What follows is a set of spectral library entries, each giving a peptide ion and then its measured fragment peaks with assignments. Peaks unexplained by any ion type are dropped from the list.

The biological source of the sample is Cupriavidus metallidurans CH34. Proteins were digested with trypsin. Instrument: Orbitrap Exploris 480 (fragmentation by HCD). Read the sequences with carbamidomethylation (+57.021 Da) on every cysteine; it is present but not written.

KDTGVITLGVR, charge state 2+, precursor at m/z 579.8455
158.0927, 8% = y1-17; 175.1188, 57% = y1; 226.1189, 18% = b2-18; 227.1025, 13% = b2-17; 244.1290, 29% = b2
314.1820, 10% = y3-17; 331.2091, 9% = y3; 345.1776, 9% = b3; 444.2922, 9% = y4; 545.3370, 31% = y5
570.8397, 12% = precursor-18^2; 571.3293, 34% = precursor-17^2; 658.4238, 54% = y6; 757.4949, 16% = y7; 814.5070, 41% = y8
897.5533, 9% = y9-18; 915.5630, 95% = y9; 1012.5772, 11% = y10-18; 1030.5857, 100% = y10
Assignment confidence: confident, 99%

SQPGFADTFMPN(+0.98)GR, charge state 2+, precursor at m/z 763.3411
155.0816, 33% = internal PG; 175.1191, 26% = y1; 216.0978, 19% = b2; 232.1404, 100% = y2; 302.1497, 25% = internal PGF
347.1677, 10% = y3; 373.1902, 13% = internal PGFA; 444.2205, 34% = y4; 488.2168, 11% = internal PGFAD; 575.2659, 13% = y5
655.8019, 10% = y12^2; 722.3323, 9% = y6; 823.3746, 32% = y7; 938.4034, 24% = y8; 1009.4395, 22% = y9
1156.5237, 8% = y10; 1213.5282, 13% = y11; 1310.5719, 42% = y12
Assignment confidence: confident, 99%

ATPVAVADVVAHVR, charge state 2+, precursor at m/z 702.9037
169.1334, 76% = internal PV-28; 171.1126, 8% = internal VA; 173.0920, 12% = b2; 175.1187, 29% = y1; 197.1278, 64% = internal PV
252.1344, 16% = b3-18; 268.1651, 62% = internal PVA; 341.2193, 9% = a4; 367.2361, 21% = internal PVAV; 369.2146, 11% = b4
422.2434, 7% = b5-18; 440.2506, 11% = b5; 482.2813, 16% = y4; 553.2985, 8% = internal PVAVAD; 581.3488, 24% = y5
616.8585, 25% = y12^2; 680.4206, 34% = y6; 795.4451, 48% = y7; 866.4822, 100% = y8; 965.5542, 68% = y9
1036.5878, 87% = y10; 1135.6621, 20% = y11; 1232.7172, 19% = y12
Assignment confidence: confident, 99%

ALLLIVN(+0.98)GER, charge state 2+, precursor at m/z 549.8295
157.1334, 100% = a2; 175.1188, 79% = y1; 185.1283, 82% = b2; 298.2122, 62% = b3; 361.1810, 56% = y3
476.2099, 48% = y4; 575.2737, 53% = y5; 688.3627, 40% = y6; 801.4376, 39% = y7; 914.5274, 24% = y8
Assignment confidence: confident, 99%